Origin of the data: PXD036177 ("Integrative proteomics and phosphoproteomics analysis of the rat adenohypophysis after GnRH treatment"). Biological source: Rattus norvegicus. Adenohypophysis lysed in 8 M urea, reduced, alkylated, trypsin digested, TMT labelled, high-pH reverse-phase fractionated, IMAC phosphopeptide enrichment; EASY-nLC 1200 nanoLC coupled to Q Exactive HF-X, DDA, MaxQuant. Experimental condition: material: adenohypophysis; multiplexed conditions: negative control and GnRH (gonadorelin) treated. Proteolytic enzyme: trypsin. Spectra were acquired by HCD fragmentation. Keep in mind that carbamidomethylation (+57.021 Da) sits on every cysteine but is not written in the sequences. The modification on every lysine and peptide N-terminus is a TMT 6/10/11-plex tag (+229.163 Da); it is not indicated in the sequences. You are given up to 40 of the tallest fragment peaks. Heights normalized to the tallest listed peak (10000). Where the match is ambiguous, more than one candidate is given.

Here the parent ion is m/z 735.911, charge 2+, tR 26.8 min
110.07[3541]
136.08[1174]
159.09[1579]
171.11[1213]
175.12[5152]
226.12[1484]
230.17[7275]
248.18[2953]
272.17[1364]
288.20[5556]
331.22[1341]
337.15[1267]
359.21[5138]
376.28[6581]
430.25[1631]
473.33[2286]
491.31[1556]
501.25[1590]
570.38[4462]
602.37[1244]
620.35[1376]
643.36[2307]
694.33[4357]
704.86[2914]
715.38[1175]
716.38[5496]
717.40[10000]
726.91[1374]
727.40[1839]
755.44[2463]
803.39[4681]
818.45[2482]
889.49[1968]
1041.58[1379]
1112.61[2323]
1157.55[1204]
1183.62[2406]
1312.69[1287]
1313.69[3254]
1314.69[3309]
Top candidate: EAGTQPQLQ[Deamidated]IR (leaning, 80%) or EAGTQPQ[Deamidated]LQIR (doubtful, 15%)
These differ only in where the modification sits.
From protein: Hypoxia up-regulated protein 1 (Hyou1, Q63617); Observed mass: 1469.807 Da
Interpreted peaks (first sequence): y1 175.12, y2 288.20, y6 755.44, y9 1041.58, y10 1112.61, b1 359.21, b2 430.25, b5 716.38, b9 1183.62, a1 331.22, p-H2O++ 726.91, p-NH3++ 727.40, whole tag 230.17